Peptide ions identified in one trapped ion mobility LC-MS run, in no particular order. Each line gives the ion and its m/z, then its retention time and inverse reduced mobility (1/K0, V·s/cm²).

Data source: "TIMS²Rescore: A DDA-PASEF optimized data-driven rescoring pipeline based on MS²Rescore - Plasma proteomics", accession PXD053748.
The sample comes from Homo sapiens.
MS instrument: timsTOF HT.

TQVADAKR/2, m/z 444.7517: 3.4 min, 1/K0 0.794
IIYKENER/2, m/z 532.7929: 8.6 min, 1/K0 0.882
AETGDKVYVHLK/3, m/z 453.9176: 20.5 min, 1/K0 0.776
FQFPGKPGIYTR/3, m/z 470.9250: 44.3 min, 1/K0 0.776
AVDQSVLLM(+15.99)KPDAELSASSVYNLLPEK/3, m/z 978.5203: 51.2 min, 1/K0 1.081
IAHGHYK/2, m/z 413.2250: 0.7 min, 1/K0 0.776
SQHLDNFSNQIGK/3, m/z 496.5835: 25.6 min, 1/K0 0.781
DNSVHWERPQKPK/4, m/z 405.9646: 13.6 min, 1/K0 0.715
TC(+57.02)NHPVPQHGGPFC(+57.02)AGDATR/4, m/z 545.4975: 20.0 min, 1/K0 0.847
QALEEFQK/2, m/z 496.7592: 22.9 min, 1/K0 0.851
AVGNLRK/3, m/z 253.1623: 5.9 min, 1/K0 0.640
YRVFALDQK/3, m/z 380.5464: 34.0 min, 1/K0 0.723
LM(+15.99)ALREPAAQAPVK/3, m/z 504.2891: 29.1 min, 1/K0 0.840
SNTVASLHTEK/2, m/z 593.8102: 10.8 min, 1/K0 0.934
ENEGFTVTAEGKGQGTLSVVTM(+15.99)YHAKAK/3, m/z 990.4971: 43.0 min, 1/K0 1.225
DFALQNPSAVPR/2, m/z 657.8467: 43.8 min, 1/K0 0.918
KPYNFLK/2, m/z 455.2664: 22.6 min, 1/K0 0.833
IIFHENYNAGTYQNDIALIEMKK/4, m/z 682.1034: 48.4 min, 1/K0 0.945
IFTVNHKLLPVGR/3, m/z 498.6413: 43.4 min, 1/K0 0.878
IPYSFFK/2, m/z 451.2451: 47.8 min, 1/K0 0.825
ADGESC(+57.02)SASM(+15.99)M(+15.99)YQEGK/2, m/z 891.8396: 9.0 min, 1/K0 1.021
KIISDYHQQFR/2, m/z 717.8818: 20.7 min, 1/K0 0.975
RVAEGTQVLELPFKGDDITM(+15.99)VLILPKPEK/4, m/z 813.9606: 51.2 min, 1/K0 1.077
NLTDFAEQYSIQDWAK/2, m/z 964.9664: 51.3 min, 1/K0 1.162
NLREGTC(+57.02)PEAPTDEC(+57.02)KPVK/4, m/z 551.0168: 18.2 min, 1/K0 0.836
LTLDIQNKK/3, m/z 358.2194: 26.0 min, 1/K0 0.700
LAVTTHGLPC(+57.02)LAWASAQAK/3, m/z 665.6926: 49.2 min, 1/K0 0.892
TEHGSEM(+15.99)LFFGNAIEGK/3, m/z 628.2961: 46.8 min, 1/K0 0.854
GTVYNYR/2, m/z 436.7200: 14.1 min, 1/K0 0.786
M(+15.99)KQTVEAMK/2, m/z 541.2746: 7.0 min, 1/K0 0.865
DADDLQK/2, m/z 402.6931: 6.6 min, 1/K0 0.753
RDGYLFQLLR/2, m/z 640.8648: 50.3 min, 1/K0 0.975
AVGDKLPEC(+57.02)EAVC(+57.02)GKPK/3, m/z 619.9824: 22.6 min, 1/K0 0.925
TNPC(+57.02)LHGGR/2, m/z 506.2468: 6.1 min, 1/K0 0.861
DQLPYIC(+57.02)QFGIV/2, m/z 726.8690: 52.5 min, 1/K0 1.008
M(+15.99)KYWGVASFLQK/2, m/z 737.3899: 48.6 min, 1/K0 1.022
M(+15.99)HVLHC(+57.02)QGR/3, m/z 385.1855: 5.4 min, 1/K0 0.758
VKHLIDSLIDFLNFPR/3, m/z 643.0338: 52.1 min, 1/K0 0.898
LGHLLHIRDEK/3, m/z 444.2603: 19.2 min, 1/K0 0.759
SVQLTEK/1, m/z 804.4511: 11.7 min, 1/K0 1.151
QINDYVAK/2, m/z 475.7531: 17.6 min, 1/K0 0.842
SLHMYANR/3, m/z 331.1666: 13.1 min, 1/K0 0.714
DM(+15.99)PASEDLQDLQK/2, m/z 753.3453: 32.0 min, 1/K0 0.996
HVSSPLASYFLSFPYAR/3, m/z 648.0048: 51.7 min, 1/K0 0.995
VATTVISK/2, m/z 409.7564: 15.2 min, 1/K0 0.768
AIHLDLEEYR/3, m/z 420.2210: 44.5 min, 1/K0 0.762